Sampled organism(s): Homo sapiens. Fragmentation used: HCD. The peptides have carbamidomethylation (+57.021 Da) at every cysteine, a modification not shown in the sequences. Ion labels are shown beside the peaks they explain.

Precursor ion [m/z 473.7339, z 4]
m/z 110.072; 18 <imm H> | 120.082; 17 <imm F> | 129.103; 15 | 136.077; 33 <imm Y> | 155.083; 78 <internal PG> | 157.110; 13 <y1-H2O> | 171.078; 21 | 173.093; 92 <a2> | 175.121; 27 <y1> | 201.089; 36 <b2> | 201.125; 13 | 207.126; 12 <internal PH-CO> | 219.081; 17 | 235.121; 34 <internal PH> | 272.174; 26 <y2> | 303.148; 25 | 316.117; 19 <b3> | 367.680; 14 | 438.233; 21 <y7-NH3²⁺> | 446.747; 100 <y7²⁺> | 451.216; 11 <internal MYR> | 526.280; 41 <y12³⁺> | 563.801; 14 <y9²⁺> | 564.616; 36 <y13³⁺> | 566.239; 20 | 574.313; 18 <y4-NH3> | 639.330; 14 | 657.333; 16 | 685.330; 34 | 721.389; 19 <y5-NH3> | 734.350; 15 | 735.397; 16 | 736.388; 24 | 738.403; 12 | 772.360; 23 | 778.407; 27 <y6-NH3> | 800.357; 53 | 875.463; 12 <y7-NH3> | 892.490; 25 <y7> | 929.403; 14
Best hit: AEDMYRPHPGFYRPR
Conf.: confident, 99%
Molecular formula: C85H122N26O22S; Error: +6.2 ppm; Matched intensity: 68%; Backbone bonds with an ion: 6 of 14; From protein: Voltage-dependent calcium channel gamma-5 subunit (CACNG5, Q9UF02); Residues: 206-220; Measured neutral mass: 1890.906 Da